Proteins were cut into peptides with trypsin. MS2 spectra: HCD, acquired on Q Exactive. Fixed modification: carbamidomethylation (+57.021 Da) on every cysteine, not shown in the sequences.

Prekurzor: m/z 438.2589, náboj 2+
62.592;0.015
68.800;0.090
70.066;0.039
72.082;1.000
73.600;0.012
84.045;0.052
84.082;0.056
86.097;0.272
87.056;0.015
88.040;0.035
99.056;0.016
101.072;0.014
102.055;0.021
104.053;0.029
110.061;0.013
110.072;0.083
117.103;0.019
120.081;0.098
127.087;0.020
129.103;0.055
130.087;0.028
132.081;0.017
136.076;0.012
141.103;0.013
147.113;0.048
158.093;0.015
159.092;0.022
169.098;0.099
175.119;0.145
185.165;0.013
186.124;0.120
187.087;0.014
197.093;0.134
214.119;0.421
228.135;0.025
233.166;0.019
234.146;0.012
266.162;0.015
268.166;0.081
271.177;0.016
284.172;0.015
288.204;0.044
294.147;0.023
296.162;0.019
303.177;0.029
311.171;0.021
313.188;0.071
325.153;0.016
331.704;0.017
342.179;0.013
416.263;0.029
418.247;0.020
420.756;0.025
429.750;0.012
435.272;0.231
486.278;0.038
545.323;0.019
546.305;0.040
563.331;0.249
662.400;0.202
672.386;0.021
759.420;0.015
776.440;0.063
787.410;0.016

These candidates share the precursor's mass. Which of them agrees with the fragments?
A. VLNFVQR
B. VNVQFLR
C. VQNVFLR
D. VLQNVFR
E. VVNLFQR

Option B. Matched ions (b and y): 3 for A, 9 for B, 6 for C, 2 for D and 5 for E.

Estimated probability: 99%
Explained peaks: 72.082 = immonium V; 214.119 = b2; 86.097 = immonium L/I; 563.331 = y4; 435.272 = y3; 662.400 = y5; 175.119 = y1; 197.093 = b2-NH3; 186.124 = a2; 120.081 = immonium F; 313.188 = b3; 776.440 = y6; 84.045 = immonium Q-NH3; 288.204 = y2; 546.305 = y4-NH3; 228.135 = internal-VQ; 418.247 = y3-NH3; 296.162 = b3-NH3; 545.323 = y4-H2O; 331.704 = y5²⁺; 271.177 = y2-NH3; 87.056 = immonium N; 759.420 = y6-NH3; 158.093 = y1-NH3; 101.072 = immonium Q; 342.179 = internal-NVQ; 429.750 = prec-NH3²⁺